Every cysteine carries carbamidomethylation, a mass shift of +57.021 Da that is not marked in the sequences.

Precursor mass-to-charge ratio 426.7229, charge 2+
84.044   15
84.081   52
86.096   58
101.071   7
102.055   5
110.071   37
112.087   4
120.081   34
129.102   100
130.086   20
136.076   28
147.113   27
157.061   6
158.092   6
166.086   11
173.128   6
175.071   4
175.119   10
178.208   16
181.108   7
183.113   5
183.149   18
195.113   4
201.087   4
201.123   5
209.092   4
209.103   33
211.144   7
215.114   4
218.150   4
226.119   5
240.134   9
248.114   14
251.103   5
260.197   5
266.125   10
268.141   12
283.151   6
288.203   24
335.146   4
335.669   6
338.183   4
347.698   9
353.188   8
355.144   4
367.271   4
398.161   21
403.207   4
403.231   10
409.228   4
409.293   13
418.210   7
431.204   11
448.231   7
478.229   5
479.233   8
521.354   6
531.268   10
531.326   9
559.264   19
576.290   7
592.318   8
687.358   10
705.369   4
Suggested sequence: unassigned
Observed mass: 851.431 Da

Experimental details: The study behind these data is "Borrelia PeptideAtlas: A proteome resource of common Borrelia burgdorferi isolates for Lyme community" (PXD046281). Organism of origin: Borreliella burgdorferi. The sample: run type: fraction series; strain: B31-5A4; extract: total proteome, high pH reversed-phase fractionation; fraction: fraction 5.